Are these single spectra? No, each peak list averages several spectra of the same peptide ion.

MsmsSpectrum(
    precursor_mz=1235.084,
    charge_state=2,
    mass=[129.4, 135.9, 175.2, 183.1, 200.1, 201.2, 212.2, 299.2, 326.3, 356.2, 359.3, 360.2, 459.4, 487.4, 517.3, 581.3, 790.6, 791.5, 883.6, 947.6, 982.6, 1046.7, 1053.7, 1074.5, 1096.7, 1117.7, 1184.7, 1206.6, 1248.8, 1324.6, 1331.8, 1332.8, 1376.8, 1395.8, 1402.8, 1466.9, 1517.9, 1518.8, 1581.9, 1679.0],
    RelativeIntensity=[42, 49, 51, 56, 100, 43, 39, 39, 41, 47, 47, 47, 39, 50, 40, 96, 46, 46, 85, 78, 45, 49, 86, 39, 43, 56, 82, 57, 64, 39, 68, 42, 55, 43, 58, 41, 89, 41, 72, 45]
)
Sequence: AQVTEEMVDAFMAVRPLPNM(+15.99)FG - 0.99
Molecular formula: C108H169N27O33S3
Monoisotopic mass: 2468.1538 Da
Explained intensity: 35%
Residues the ladder does not order: A1-Q2, T4-V8, P16-L17, P18-G22
Ion assignments: {"b2-NH3": 183.1, "b2": 200.1, "b3": 299.2, "y5": 581.3, "y8": 947.6, "y9": 1046.7, "b10": 1074.5, "y10": 1117.7, "y11": 1248.8, "y12": 1395.8, "y13": 1466.9, "y14": 1581.9, "b15": 1679.0}

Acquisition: organism=Zea mays. Tandem mass spectra were obtained by HCD. The fragment scans are low resolution (about ±0.5 m/z).